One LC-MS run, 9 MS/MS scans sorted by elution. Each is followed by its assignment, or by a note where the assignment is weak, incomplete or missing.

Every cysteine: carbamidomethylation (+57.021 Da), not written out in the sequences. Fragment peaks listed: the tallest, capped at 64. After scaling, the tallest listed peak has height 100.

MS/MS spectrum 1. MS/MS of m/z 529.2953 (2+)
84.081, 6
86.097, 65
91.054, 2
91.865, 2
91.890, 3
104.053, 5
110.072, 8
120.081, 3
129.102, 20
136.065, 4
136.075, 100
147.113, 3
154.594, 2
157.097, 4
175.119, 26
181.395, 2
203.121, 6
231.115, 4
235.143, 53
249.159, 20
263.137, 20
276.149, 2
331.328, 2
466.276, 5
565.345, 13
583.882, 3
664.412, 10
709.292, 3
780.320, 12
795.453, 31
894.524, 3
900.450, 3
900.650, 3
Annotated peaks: 84.081 is imm(K-NH3), 104.053 is imm(M), 136.075 is imm(Y), 175.119 is y1, 203.121 is int. VM-CO, 231.115 is int. VM, 235.143 is a2, 263.137 is b2, 466.276 is y3, 565.345 is y4, 664.412 is y5, 795.453 is y6, 894.524 is y7
Top hit: YVMVVYKR, very strong
Chemical formula: C50H80N12O11S

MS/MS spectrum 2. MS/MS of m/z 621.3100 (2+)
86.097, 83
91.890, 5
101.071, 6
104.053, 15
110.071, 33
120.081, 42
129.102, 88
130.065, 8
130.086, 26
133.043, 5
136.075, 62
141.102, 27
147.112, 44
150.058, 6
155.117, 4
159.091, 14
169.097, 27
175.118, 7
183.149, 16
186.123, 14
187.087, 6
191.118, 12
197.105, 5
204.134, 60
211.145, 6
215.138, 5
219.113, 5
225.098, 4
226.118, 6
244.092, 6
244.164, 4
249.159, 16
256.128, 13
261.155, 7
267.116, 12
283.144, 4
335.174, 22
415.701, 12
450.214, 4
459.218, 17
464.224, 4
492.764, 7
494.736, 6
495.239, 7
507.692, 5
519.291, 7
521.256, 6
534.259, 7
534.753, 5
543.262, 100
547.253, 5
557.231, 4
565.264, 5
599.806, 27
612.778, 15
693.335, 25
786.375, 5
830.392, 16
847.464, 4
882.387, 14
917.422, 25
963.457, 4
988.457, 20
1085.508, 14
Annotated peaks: 86.097 is imm(L/I), 104.053 is imm(M), 110.071 is imm(H), 129.102 is a1, 130.086 is y1-NH3, 141.102 is int. PA-CO, 147.112 is y1, 159.091 is imm(W), 169.097 is int. PA, 186.123 is y2-H2O, 197.105 is int. SH-CO, 204.134 is y2, 225.098 is int. SH, 256.128 is int. PAS, 335.174 is y3, 415.701 is y7(2+), 450.214 is y8-H2O(2+), 459.218 is y8(2+), 464.224 is int. PASHA, 494.736 is y9(2+), 495.239 is y9(2+) isotope, 521.256 is y4, 534.259 is y10-H2O(2+), 534.753 is y10-NH3(2+), 543.262 is y10(2+), 693.335 is y6, 830.392 is y7, 917.422 is y8, 988.457 is y9, 1085.508 is y10
Top hit: (+43.01)-LPASHATWMGK, very strong
Chemical formula: C55H84N16O15S

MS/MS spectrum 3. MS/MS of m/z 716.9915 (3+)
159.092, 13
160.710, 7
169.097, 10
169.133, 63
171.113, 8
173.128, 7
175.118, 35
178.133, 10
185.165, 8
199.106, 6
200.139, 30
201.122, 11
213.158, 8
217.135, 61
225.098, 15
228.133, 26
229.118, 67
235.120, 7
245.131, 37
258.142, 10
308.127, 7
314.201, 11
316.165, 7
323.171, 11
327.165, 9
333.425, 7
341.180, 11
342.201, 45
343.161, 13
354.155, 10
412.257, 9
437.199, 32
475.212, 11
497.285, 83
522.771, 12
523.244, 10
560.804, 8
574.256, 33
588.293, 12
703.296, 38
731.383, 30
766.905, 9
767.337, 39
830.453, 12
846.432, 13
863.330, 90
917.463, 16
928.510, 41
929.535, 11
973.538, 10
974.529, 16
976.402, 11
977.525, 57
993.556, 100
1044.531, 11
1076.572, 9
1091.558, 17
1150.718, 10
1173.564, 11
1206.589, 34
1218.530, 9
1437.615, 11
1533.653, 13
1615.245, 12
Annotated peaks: 175.118 is y1, 217.135 is a2, 245.131 is b2, 316.165 is int. PAF, 437.199 is y3, 523.244 is b9(2+), 574.256 is y4, 703.296 is y5, 767.337 is y12(2+), 863.330 is y6, 976.402 is y7, 1533.653 is y12
Top hit: LMFSHPAFNQLCEHMMR, very strong
Chemical formula: C93H141N27O24S4

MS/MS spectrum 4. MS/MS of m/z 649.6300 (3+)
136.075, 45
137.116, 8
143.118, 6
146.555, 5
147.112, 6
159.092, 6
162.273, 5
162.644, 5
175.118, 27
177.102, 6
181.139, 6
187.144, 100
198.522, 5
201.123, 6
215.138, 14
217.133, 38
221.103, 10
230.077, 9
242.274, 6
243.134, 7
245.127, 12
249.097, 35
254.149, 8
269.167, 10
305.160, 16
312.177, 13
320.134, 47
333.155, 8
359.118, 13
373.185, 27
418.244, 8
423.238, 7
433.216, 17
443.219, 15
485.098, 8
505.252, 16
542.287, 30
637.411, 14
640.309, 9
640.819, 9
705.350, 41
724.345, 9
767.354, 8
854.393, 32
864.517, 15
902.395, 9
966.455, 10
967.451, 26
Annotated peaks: 136.075 is imm(Y), 175.118 is y1, 217.133 is a2, 245.127 is b2, 312.177 is y2, 373.185 is b3, 443.219 is y3, 542.287 is y4, 640.309 is b6-H2O, 705.350 is y5, 966.455 is y7
Top hit: PFQLGN(+0.98)YCNFYVMHR, weak or PFQLGNYCNFYVMHR with an M+1 precursor, very weak or PFQLGNYCN(+0.98)FYVMHR, very weak

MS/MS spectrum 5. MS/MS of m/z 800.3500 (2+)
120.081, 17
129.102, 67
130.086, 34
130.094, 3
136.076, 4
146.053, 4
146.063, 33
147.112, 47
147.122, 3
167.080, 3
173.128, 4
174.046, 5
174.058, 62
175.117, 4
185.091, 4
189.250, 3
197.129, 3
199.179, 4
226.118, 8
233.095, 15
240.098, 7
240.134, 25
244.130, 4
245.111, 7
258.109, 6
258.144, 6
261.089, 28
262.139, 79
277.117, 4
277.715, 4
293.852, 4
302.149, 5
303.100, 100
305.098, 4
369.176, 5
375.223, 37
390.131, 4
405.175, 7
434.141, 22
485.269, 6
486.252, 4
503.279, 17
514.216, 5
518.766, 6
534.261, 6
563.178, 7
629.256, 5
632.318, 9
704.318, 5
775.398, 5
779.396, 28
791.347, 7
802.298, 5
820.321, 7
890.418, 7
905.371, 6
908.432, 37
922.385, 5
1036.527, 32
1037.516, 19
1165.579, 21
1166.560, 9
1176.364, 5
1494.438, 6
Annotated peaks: 120.081 is imm(F), 129.102 is y1-H2O, 130.086 is y1-NH3, 147.112 is y1, 233.095 is int. EM-CO, 240.098 is int. EQ-H2O, 240.134 is int. EK-H2O, 244.130 is y2-H2O, 245.111 is y2-NH3, 258.109 is int. EQ, 258.144 is int. EK, 261.089 is int. EM, 262.139 is y2, 277.117 is int. EF, 375.223 is y3, 390.131 is int. EME, 405.175 is int. FEQ, 485.269 is y4-H2O, 486.252 is y4-NH3, 503.279 is y4, 518.766 is y8(2+), 632.318 is y5, 704.318 is y11-H2O(2+), 779.396 is y6, 791.347 is prec-H2O(2+), 890.418 is y7-H2O, 908.432 is y7, 1036.527 is y8, 1165.579 is y9
Top hit: (+43.01)-MEMEKEFEQIDK, strong
Chemical formula: C67H106N16O25S2

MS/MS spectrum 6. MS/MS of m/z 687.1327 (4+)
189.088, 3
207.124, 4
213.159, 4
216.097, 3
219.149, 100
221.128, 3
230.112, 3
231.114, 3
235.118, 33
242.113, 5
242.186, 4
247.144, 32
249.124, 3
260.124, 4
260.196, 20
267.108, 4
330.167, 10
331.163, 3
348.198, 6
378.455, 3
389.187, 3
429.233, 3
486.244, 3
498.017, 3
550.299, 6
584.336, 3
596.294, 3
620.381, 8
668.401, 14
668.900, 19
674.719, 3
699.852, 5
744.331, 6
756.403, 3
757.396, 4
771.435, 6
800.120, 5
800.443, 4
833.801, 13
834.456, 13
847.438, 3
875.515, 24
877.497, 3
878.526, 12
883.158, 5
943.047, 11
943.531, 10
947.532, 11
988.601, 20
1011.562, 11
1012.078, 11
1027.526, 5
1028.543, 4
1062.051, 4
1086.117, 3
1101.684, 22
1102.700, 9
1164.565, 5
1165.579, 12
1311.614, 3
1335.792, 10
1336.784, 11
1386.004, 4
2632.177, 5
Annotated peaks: 189.088 is int. TS, 207.124 is int. HP-CO, 213.159 is int. VL, 216.097 is int. NT, 219.149 is a2, 221.128 is int. FT-CO, 230.112 is int. SAA, 231.114 is int. FT-H2O, 235.118 is int. HP, 242.113 is int. TSA-H2O, 242.186 is y2-H2O, 247.144 is b2, 249.124 is int. FT, 260.124 is int. TSA, 260.196 is y2, 267.108 is int. HE, 331.163 is int. TSAA, 668.401 is y12(2+), 668.900 is y12(2+) isotope, 674.719 is y18(3+), 833.801 is y23(3+), 875.515 is y8, 878.526 is y16(2+), 943.047 is y17(2+), 988.601 is y9, 1101.684 is y10, 1335.792 is y12, 1336.784 is y12 isotope
Top hit: VFTSAAFHELGLHPHLISTINTVLK, strong
Chemical formula: C128H201N33O34

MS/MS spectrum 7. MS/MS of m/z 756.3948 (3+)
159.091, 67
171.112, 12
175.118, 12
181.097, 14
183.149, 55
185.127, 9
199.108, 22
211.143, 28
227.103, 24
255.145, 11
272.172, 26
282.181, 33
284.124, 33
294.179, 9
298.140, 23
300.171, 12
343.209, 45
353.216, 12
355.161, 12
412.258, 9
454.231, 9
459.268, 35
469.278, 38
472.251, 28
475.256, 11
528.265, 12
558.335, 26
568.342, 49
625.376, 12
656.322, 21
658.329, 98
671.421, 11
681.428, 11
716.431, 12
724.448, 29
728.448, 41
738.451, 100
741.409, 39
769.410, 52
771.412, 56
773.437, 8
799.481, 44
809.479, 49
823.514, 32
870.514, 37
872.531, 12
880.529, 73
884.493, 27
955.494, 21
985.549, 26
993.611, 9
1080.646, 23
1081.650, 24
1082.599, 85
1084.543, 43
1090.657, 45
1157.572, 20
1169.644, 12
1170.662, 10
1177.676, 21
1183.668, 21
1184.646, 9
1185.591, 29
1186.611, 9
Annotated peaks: 159.091 is imm(W), 175.118 is y1, 255.145 is y2-NH3, 272.172 is y2, 298.140 is int. EAP, 343.209 is y3, 472.251 is y4, 528.265 is b4, 656.322 is b5, 658.329 is y5, 769.410 is b6, 771.412 is y6, 884.493 is y7, 955.494 is b7, 985.549 is y8, 1082.599 is y9, 1084.543 is b8, 1183.668 is y10, 1185.591 is b9
Top hit: GRWQQLWETPTLLWEAPR, very strong
Chemical formula: C106H155N29O27

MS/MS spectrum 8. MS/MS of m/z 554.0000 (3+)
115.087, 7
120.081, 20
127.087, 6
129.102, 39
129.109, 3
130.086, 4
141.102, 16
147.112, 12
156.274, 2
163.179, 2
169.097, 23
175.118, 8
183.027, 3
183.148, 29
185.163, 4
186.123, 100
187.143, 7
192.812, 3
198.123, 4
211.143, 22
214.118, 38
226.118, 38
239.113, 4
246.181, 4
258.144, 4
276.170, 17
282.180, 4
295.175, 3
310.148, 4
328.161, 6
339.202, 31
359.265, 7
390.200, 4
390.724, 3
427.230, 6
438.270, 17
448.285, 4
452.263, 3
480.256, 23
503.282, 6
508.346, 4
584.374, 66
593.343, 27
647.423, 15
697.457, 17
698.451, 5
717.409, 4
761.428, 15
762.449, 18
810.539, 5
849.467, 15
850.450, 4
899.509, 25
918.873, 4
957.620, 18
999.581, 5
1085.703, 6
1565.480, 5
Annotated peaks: 120.081 is imm(F), 129.102 is y1-H2O, 130.086 is y1-NH3, 147.112 is y1, 183.148 is int. IP-CO, 186.123 is a2, 198.123 is int. PQ-CO, 211.143 is int. IP, 214.118 is b2, 226.118 is int. PQ, 246.181 is y2, 276.170 is int. FK, 310.148 is b3-H2O, 328.161 is b3, 339.202 is int. IPQ, 359.265 is y3, 427.230 is b4, 438.270 is int. PQIV, 584.374 is y5, 697.457 is y6, 810.539 is y7, 849.467 is b7, 957.620 is y8, 1085.703 is y9
Top hit: NVNVFKFIIPQIVK with an M+1 precursor, moderate or NVN(+0.98)VFKFIIPQIVK, very weak
Deamidation and a 13C precursor both add about 1 Da.

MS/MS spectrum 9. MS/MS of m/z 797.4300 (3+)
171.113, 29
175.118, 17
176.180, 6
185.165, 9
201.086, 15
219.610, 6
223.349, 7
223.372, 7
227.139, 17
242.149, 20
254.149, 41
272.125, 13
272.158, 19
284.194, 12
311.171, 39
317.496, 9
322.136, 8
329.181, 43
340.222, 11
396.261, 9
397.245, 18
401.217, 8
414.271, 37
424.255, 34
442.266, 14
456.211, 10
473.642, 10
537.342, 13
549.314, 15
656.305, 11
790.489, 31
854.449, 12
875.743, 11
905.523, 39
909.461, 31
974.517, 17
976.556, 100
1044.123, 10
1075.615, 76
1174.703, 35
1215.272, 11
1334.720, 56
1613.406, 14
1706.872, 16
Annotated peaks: 171.113 is int. GL, 175.118 is y1, 242.149 is int. LQ, 254.149 is b3-H2O, 272.158 is b3, 284.194 is int. LGL, 311.171 is b4-H2O, 329.181 is b4, 414.271 is a5, 424.255 is b5-H2O, 442.266 is b5, 537.342 is b6-H2O, 549.314 is y4, 790.489 is y6, 905.523 is y7, 909.461 is y16-NH3(2+), 974.517 is y17(2+), 976.556 is y8, 1075.615 is y9, 1174.703 is y10, 1334.720 is y11, 1706.872 is y15
Top hit: TGLGLLQDSGLCVVADKLNFIR with an M+1 precursor, moderate or TGLGLLQ(+0.98)DSGLCVVADKLNFIR, very weak
Deamidation and a 13C precursor both add about 1 Da.

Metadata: The sample analysed here came from Homo sapiens. Sample conditions: material: cultured cells; fraction: HILIC fraction 9. Proteins were digested with trypsin. Fragmentation used: HCD.